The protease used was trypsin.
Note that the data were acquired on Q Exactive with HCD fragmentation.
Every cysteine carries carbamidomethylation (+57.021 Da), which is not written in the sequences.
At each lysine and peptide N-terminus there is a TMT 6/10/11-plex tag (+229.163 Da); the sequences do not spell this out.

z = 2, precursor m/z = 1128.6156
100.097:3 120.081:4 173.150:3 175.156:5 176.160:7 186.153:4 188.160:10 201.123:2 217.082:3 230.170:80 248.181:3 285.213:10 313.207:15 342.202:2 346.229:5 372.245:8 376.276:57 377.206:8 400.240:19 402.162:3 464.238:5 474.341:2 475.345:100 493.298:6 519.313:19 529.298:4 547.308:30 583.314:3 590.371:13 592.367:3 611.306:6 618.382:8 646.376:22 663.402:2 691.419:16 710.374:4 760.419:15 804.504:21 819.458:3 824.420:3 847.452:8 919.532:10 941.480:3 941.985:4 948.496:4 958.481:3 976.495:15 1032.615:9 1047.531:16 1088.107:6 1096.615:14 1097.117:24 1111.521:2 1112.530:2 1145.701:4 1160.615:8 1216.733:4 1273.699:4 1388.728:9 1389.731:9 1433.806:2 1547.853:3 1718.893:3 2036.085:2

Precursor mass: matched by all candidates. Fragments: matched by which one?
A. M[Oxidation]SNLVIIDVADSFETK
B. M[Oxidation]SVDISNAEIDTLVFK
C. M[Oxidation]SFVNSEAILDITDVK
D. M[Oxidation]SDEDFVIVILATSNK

Option C: M[Oxidation]SFVNSEAILDITDVK.

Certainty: 0.99
Annotation: y1 = 376.276; y2 = 475.345; y3 = 590.371; y4 = 691.419; y5 = 804.504; y6 = 919.532; y7 = 1032.615; y8 = 1145.701; y9 = 1216.733; b1 = 377.206; b2 = 464.238; b3 = 611.306; b4 = 710.374; b5 = 824.420; b8 = 1111.521; b2-CH4SO = 400.240; b3-CH4SO = 547.308; b4-CH4SO = 646.376; b5-CH4SO = 760.419; b6-CH4SO = 847.452; b7-CH4SO = 976.495; b8-CH4SO = 1047.531; b9-CH4SO = 1160.615; b10-CH4SO = 1273.699; b11-CH4SO = 1388.728; a3 = 583.314; precursor-CH4SO++ = 1096.615; ILD internal = 342.202; NSEA internal = 402.162; imm(F) = 120.081; cleaved tag = 230.170; precursor-CH4SO++ iso1 = 1097.117; b8 iso1 = 1112.530; b11-CH4SO iso1 = 1389.731